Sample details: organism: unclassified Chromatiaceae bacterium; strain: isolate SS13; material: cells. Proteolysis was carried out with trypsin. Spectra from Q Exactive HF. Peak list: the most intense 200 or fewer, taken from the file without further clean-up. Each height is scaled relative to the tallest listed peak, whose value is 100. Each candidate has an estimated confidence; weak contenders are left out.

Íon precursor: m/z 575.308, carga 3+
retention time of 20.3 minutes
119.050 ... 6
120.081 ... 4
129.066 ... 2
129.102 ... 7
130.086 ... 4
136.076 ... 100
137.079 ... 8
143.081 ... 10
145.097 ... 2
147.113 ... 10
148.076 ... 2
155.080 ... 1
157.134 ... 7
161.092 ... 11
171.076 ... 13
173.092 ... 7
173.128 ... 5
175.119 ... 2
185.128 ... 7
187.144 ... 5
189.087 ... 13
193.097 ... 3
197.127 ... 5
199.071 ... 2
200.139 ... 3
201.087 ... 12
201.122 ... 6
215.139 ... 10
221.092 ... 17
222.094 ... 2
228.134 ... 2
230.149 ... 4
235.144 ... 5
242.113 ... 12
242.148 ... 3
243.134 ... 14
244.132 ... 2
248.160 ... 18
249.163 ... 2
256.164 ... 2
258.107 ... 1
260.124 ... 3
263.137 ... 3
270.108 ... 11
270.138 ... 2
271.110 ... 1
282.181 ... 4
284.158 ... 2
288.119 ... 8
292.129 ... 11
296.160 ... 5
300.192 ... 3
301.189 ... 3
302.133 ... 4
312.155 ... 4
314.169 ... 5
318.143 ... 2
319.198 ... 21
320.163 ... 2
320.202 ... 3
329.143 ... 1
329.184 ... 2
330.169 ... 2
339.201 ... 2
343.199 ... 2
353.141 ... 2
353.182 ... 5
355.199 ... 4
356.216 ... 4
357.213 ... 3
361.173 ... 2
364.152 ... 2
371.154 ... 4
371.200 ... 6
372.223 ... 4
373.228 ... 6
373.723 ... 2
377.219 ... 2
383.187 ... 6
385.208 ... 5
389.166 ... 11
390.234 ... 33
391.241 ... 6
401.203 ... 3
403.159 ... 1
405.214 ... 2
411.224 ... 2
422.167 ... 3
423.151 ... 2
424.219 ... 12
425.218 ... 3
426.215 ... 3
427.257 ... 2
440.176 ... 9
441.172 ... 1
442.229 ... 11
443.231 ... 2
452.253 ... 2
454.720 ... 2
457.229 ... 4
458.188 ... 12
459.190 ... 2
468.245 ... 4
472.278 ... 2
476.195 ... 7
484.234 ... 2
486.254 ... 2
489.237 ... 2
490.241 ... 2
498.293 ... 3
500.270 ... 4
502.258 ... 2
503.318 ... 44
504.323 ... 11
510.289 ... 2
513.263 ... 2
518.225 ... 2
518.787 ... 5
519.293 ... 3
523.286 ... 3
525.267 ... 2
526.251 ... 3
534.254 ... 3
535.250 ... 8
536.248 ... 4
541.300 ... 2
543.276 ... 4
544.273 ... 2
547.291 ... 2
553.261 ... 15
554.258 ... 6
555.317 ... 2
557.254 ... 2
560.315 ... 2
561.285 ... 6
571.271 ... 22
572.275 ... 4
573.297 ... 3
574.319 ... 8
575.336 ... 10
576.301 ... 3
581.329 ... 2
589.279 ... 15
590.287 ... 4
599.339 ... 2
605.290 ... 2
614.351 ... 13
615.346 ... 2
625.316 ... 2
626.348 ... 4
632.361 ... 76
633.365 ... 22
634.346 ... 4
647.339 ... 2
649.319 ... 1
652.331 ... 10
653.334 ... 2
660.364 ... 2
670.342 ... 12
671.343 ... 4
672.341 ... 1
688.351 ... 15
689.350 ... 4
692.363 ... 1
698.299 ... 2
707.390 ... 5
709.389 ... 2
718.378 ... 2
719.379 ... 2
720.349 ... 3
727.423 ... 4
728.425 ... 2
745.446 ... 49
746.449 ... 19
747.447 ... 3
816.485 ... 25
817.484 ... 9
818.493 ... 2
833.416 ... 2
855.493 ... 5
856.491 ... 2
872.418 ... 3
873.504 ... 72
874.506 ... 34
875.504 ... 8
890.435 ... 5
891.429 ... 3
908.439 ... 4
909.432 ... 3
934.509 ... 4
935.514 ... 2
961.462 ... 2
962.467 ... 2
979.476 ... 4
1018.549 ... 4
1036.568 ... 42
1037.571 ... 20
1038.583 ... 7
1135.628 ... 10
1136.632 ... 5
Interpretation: STAESIVYGALEIAATK
Assignment confidence: 0.50
Alternative assignments: STAESIVYGALELAATK (confidence 0.50)
These differ only by I and L, which have the same mass.
Precursor neutral mass: 1722.902 Da
What each peak is, taking the likeliest candidate:
int(GA)	129.066
y1-H2O	129.102
y1-NH3	130.086
imm Y	136.076
imm Y isotope	137.079
int(AA)	143.081
int(TA-CO)	145.097
y1	147.113
int(TA-H2O)	155.080
int(AL-CO)	157.134
a2	161.092
b2-H2O	171.076
int(TA)	173.092
int(SI-CO)	173.128
int(AL)	185.128
b2	189.087
int(YG-CO)	193.097
int(AE)	201.087
int(SI)	201.122
int(LE-CO)	215.139
int(YG)	221.092
int(YG) isotope	222.094
y2-H2O	230.149
int(VY-CO)	235.144
b3-H2O	242.113
int(GAL)	242.148
int(LE)	243.134
y2	248.160
y2 isotope	249.163
int(IAA)	256.164
b3	260.124
int(VY)	263.137
int(AES-H2O)	270.108
int(AES-H2O) isotope	271.110
int(SIV-H2O)	282.181
int(AES)	288.119
int(YGA)	292.129
int(ALE-H2O)	296.160
int(SIV)	300.192
y3-H2O	301.189
int(TAE)	302.133
int(ESI-H2O)	312.155
int(ALE)	314.169
y3	319.198
int(VYG)	320.163
y3 isotope	320.202
int(ESI)	330.169
int(LEI)	356.216
int(IAAT)	357.213
a4	361.173
b4-H2O	371.154
y4-H2O	372.223
y7^2	373.228
int(EIAA)	385.208
b4	389.166
y4	390.234
y4 isotope	391.241
int(AESI)	401.203
int(YGAL)	405.214
int(ALEI)	427.257
b5-H2O	458.188
b5-H2O isotope	459.190
b5	476.195
y5	503.318
y5 isotope	504.323
y10^2	518.787
y10^2 isotope	519.293
a6	561.285
b6-H2O	571.271
b6-H2O isotope	572.275
b6	589.279
b6 isotope	590.287
y6-H2O	614.351
y6	632.361
y6 isotope	633.365
b7-H2O	670.342
b7-H2O isotope	671.343
b7-H2O 2nd isotope	672.341
b7	688.351
b7 isotope	689.350
y7	745.446
y7 isotope	746.449
y7 2nd isotope	747.447
y8	816.485
y8 isotope	817.484
y8 2nd isotope	818.493
y9-H2O	855.493
y9-H2O isotope	856.491
y9	873.504
y9 isotope	874.506
y9 2nd isotope	875.504
b9	908.439
b10-H2O	961.462
b10-H2O isotope	962.467
b10	979.476
y10-H2O	1018.549
y10	1036.568
y10 isotope	1037.571
y11	1135.628
y11 isotope	1136.632